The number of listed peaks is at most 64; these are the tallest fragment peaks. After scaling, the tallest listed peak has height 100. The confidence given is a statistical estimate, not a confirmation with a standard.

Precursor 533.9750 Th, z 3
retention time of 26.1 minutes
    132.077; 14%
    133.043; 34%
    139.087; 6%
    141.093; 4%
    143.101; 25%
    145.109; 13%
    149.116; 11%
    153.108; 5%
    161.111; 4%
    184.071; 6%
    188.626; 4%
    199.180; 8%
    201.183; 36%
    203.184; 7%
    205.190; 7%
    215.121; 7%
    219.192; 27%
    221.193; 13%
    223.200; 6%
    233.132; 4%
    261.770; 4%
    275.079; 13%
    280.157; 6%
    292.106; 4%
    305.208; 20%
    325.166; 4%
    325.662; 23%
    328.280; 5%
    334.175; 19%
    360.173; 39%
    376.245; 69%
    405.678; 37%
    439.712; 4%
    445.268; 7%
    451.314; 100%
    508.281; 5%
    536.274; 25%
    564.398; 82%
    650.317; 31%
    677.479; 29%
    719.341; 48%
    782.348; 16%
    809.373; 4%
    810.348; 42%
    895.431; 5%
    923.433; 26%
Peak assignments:
133.043,imm(C(cam))
275.079,C[Carbamidomethyl]N internal
305.208,tag ion
376.245,b(1)
451.314,y(1)
508.281,a(2)
536.274,b(2)
564.398,y(2)
650.317,b(3)
677.479,y(3)
782.348,a(4)
810.348,b(4)
895.431,a(5)
923.433,b(5)
Possible peptides: {"[iTRAQ8plex]-AC[Carbamidomethyl]NC[Carbamidomethyl]LLLK[iTRAQ8plex]": "99%"}
Elemental formula: C55[13C]14H122N18[15N]2O18S2
Mass error: -4.1 ppm
Intensity explained: 55%
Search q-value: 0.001
Precursor neutral mass: 1598.903 Da

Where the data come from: For digestion, trypsin was used. Recorded on Q Exactive.